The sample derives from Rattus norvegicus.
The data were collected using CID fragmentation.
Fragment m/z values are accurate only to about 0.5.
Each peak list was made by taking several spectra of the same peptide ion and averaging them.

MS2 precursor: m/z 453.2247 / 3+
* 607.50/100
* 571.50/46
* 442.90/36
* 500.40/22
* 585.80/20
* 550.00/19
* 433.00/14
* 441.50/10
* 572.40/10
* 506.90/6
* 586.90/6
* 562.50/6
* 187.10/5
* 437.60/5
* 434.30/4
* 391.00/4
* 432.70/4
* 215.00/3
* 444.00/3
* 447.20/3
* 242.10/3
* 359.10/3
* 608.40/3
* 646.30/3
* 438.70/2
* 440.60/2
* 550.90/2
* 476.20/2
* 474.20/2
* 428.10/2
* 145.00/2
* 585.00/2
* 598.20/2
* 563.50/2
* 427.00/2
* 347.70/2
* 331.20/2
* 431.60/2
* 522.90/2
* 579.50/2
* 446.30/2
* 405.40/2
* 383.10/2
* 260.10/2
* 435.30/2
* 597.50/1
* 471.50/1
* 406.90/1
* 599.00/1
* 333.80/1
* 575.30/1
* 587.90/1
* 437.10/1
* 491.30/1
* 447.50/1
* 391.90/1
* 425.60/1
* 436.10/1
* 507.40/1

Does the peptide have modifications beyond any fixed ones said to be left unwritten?
Nope.

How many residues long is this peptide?
The peptide is 13 residues long.

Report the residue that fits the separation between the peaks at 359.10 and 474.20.
The difference is 115.10, which corresponds to aspartate (D), residue mass 115.03.

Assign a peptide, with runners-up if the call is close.
#1 GSDVDTHAVSLEK [99%]

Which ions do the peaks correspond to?
145.00 is b2, 242.10 is b3-H2O, 359.10 is b4, 433.00 is b9-H2O++, 441.50 is b9++, 442.90 is y8++, 474.20 is b5, 500.40 is y9++, 550.00 is y10++, 607.50 is y11++, 646.30 is y6